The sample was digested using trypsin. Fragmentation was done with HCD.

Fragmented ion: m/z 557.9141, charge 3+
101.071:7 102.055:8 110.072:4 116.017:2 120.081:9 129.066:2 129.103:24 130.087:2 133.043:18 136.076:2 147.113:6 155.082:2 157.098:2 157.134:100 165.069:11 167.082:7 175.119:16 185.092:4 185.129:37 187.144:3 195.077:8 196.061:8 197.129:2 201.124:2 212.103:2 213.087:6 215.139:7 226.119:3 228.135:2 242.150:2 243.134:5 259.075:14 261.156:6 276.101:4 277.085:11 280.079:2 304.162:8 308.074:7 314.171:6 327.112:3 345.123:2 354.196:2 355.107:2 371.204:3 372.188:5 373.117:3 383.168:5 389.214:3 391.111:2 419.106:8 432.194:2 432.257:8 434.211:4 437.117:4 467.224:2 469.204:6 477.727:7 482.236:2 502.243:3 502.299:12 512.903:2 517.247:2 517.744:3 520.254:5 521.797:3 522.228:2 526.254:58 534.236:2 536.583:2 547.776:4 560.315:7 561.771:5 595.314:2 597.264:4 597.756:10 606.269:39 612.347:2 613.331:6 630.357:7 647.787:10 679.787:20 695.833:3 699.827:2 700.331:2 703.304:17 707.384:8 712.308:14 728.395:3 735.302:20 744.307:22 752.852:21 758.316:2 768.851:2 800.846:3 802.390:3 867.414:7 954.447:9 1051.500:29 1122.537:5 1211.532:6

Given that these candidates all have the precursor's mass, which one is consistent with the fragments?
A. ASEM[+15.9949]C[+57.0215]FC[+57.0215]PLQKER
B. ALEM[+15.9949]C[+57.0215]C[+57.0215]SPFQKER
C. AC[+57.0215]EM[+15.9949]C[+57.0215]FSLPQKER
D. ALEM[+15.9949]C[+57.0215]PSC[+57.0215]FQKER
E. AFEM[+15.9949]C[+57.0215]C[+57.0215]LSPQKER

ALEM[+15.9949]C[+57.0215]PSC[+57.0215]FQKER, choice D. b and y ions matched in the spectrum: 5 for A, 15 for B, 5 for C, 19 for D and 5 for E.

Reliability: very high
Peaks accounted for: Q immonium 101.071, E immonium 102.055, F immonium 120.081, C(cam) immonium 133.043, internal PS-CO 157.098, a2 157.134, internal PS-H2O 167.082, y1 175.119, internal PS 185.092, b2 185.129, internal LE-CO 215.139, internal LE 243.134, internal EM[+15.9949]-H2O 259.075, internal EM[+15.9949] 277.085, internal M[+15.9949]C[+57.0215]-CO 280.079, y2 304.162, internal M[+15.9949]C[+57.0215] 308.074, b3 314.171, internal C[+57.0215]PS-H2O 327.112, internal C[+57.0215]PS 345.123, y5 2+ 354.196, internal EM[+15.9949]C[+57.0215]-H2O 419.106, y3 432.257, y6 2+ 434.211, internal EM[+15.9949]C[+57.0215] 437.117, y7 2+ 477.727, y8-H2O 2+ 517.247, y8-NH3 2+ 517.744, y8 2+ 526.254, y12 3+ 534.236, precursor-CH4SO 3+ 536.583, y4 560.315, y9-H2O 2+ 597.264, y9-NH3 2+ 597.756, y9 2+ 606.269, y10-CH4SO 2+ 647.787, y10 2+ 679.787, y5 707.384, y11-CH4SO 2+ 712.308, y11-H2O 2+ 735.302, y11 2+ 744.307, y12-CH4SO 2+ 768.851, y12 2+ 800.846, y6 867.414, y7 954.447, y8 1051.500, y9 1211.532